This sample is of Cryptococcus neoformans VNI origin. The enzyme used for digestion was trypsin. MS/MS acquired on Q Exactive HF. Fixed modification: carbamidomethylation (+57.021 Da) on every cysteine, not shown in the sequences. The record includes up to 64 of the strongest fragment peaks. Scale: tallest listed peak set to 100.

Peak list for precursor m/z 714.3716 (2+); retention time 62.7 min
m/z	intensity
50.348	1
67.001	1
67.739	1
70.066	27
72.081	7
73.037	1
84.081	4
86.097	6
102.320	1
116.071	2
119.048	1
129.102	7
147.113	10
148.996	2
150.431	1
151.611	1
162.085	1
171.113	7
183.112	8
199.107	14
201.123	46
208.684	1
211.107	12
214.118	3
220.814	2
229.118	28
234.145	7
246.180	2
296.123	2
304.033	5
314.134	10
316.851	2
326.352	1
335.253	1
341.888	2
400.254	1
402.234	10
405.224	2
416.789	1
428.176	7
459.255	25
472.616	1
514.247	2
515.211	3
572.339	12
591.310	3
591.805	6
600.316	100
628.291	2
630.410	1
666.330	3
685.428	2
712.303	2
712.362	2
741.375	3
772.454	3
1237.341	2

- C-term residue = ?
  K, lysine.

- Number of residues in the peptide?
  A total of 14 residues.

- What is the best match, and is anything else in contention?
  EVPTDNSILGPASK [very high]

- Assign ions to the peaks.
  70.066 = imm P, 72.081 = imm V, 84.081 = imm K-NH3, 86.097 = imm L/I, 129.102 = y1-H2O, 147.113 = y1, 171.113 = LG internal, 199.107 = PT internal, 201.123 = a2, 211.107 = b2-H2O, 229.118 = b2, 234.145 = y2, 296.123 = PTD-H2O internal, 314.134 = PTD internal, 402.234 = y4, 428.176 = PTDN internal, 459.255 = y5, 515.211 = PTDNS internal, 572.339 = y6, 591.310 = y12-H2O²⁺, 591.805 = y12-NH3²⁺, 600.316 = y12²⁺, 628.291 = PTDNSI internal, 685.428 = y7, 772.454 = y8